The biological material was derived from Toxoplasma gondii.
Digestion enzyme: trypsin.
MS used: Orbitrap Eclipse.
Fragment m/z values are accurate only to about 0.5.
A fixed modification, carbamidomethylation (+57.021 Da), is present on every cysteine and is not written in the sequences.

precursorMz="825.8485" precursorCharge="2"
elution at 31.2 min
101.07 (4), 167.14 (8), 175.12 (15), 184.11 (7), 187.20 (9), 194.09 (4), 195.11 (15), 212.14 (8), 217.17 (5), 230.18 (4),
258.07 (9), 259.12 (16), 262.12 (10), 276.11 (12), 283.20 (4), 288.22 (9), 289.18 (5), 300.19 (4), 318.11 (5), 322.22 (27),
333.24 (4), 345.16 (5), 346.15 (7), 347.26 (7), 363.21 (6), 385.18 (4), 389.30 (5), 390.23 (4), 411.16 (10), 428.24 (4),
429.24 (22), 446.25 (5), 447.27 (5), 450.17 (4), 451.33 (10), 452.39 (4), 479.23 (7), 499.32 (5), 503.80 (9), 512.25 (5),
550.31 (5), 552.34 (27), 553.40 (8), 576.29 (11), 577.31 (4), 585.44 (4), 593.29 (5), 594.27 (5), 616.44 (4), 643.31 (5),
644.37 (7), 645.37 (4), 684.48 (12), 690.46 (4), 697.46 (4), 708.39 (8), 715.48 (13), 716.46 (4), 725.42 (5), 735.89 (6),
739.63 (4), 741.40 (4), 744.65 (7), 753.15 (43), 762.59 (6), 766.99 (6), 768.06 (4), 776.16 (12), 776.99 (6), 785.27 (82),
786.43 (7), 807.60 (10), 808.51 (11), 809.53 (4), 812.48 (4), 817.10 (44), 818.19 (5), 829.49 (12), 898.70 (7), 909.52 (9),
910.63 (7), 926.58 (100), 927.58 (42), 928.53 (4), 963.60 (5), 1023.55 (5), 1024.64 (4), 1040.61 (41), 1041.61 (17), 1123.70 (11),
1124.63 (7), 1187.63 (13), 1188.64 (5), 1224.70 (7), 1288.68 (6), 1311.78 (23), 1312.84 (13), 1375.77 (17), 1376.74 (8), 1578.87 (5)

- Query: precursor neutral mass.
  In daltons, 1649.682, from (m/z − 1.00728) × 2.

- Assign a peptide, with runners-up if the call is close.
  QM[Oxidation]STM[Oxidation]NPNYTEFR [0.99]

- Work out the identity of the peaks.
  175.12 -> y1 +R | 322.22 -> y2 +F | 451.33 -> y3 +E | 552.34 -> y4 +T | 715.48 -> y5 +Y | 829.49 -> y6 +N | 926.58 -> y7 +P | 1040.61 -> y8 +N | 1187.63 -> y9 +M[Oxidation] | 1288.68 -> y10 +T | 1375.77 -> y11 +S | 276.11 -> b2 +QM[Oxidation] | 363.21 -> b3 +S | 725.42 -> b6 +TM[Oxidation]N | 812.48 -> y6-NH3 | 909.52 -> y7-NH3 | 1023.55 -> y8-NH3 | 753.15 -> y12-H2O++ | 258.07 -> b2-H2O | 259.12 -> b2-NH3 | 345.16 -> b3-H2O | 346.15 -> b3-NH3 | 446.25 -> b4-H2O | 447.27 -> b4-NH3 | 593.29 -> b5-H2O | 594.27 -> b5-NH3 | 708.39 -> b6-NH3 | 101.07 -> a1 | 817.10 -> p-H2O++ | 452.39 -> y3 13C | 553.40 -> y4 13C | 716.46 -> y5 13C | 927.58 -> y7 13C | 1024.64 -> y8-NH3 13C | 1041.61 -> y8 13C | 1188.64 -> y9 13C | 1376.74 -> y11 13C

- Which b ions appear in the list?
  b2, b3 and b6.

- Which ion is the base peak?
  The signal at m/z 926.58 is annotated y7: the last 7 residues (PNYTEFR), charge 1+.

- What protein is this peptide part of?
  Cell-cycle-associated protein kinase GSK, putative (TGME49_265330, A0A125YY77), residues 275 to 287.